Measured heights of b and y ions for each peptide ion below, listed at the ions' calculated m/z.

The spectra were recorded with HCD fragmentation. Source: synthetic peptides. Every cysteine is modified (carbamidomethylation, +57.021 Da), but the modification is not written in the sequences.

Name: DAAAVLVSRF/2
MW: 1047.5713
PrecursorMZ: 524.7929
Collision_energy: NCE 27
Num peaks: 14
166.0863 50 y1
187.0713 39 b2
258.1085 53 b3
322.1874 2 y2
329.1456 64 b4
360.7238 4 y6²⁺
409.2194 19 y3
428.2140 23 b5
508.2878 46 y4
541.2980 8 b6
621.3719 100 y5
720.4403 67 y6
791.4774 44 y7
862.5145 18 y8

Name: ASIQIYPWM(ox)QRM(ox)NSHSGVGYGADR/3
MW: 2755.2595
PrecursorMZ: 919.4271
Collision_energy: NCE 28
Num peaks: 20
159.0764 6 b2
175.1190 21 y1
272.1605 9 b3
400.2191 50 b4
513.3031 28 b5
638.2892 5 y6
676.3665 5 b6
794.3792 11 y8
825.8737 3 y15²⁺
881.4112 12 y9
899.3914 6 y16²⁺
992.4310 6 y17²⁺
1010.4619 14 b17²⁺
1018.4701 5 y10
1040.9574 100 y18²⁺
1059.9961 3 b18²⁺
1122.4891 65 y19²⁺
1170.0385 4 b20²⁺
1179.0311 35 y20²⁺
1243.0604 14 y21²⁺

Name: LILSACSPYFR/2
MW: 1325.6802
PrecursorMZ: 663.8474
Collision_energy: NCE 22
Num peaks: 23
175.1190 5 y1
227.1754 100 b2
322.1874 3 y2
340.2595 29 b3
415.1867 1 y6²⁺
427.2915 12 b4
450.7053 6 y7²⁺
485.2507 1 y3
494.2213 5 y8²⁺
498.3286 9 b5
550.7633 96 y9²⁺
582.3035 20 y4
607.3054 7 y10²⁺
658.3593 6 b6
669.3355 28 y5
745.3913 3 b7
829.3661 51 y6
900.4033 35 y7
987.4353 82 y8
1005.5074 1 b9
1100.5193 75 y9
1152.5758 1 b10
1213.6034 1 y10

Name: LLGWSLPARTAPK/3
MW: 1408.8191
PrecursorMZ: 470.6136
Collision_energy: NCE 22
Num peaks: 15
147.1128 1 y1
227.1754 13 b2
244.1656 2 y2
284.1969 2 b3
370.7243 2 y7²⁺
427.2664 1 y8²⁺
470.7823 10 y9²⁺
557.3082 1 b5
563.8220 6 y10²⁺
583.8376 1 b11²⁺
592.3328 100 y11²⁺
643.3886 1 y6
648.8748 16 y12²⁺
740.4413 6 y7
853.5254 1 y8